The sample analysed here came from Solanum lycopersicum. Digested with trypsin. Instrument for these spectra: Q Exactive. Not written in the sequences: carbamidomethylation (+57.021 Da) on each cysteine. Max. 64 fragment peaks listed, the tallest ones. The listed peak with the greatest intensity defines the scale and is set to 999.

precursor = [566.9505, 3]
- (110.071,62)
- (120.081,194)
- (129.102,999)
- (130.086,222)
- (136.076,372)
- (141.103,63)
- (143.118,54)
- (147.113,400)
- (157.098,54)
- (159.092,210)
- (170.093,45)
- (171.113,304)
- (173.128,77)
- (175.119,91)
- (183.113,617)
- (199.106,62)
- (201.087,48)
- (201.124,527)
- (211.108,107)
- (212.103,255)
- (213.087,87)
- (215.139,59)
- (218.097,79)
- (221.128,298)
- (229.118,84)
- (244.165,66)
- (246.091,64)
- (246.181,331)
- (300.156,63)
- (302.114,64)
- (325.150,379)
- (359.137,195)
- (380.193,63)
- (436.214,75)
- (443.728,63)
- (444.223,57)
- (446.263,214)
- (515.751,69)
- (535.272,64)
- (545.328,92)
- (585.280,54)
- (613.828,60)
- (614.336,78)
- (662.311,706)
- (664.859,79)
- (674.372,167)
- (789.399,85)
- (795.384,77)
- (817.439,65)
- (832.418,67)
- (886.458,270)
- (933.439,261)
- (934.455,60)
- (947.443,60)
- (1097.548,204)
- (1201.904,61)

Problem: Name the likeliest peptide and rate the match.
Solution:
- EVNMKPNPDEVAEVK: confident

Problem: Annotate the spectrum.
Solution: [(147.11, "y1"), (246.18, "y2"), (446.26, "y4"), (545.33, "y5"), (674.37, "y6"), (789.40, "y7"), (886.46, "y8"), (443.73, "y8^2+"), (1097.55, "y10"), (229.12, "b2"), (129.10, "y1-18"), (130.09, "y1-17"), (211.11, "b2-18"), (325.15, "b3-18"), (795.38, "b7-18"), (201.12, "a2"), (300.16, "int EVA")]

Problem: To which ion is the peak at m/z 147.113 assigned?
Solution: It is y1 at m/z 147.113: the last residue (K), charge 1+.

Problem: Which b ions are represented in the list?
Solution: b2.

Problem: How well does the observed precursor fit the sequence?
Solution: Calculated m/z: 566.9504; error: +0.1 ppm.